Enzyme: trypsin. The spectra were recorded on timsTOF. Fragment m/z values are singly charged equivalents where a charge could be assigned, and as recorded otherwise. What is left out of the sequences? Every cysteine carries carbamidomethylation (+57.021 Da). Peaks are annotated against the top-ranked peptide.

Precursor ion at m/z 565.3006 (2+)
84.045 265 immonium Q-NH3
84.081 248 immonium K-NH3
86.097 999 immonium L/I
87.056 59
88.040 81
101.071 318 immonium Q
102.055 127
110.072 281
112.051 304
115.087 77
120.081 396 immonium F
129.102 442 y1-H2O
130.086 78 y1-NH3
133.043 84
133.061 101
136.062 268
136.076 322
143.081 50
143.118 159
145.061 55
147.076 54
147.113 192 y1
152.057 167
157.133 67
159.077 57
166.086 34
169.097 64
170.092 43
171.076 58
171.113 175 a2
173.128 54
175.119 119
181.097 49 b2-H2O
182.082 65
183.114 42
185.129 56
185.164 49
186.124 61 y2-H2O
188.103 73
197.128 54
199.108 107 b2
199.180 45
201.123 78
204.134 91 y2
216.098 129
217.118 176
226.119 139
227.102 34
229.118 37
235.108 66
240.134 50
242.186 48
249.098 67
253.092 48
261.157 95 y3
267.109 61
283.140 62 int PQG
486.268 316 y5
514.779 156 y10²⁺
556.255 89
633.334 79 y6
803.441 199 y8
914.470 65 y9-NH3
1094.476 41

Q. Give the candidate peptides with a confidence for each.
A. TPQGLFPQGGK [90%]

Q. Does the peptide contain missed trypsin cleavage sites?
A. No missed sites.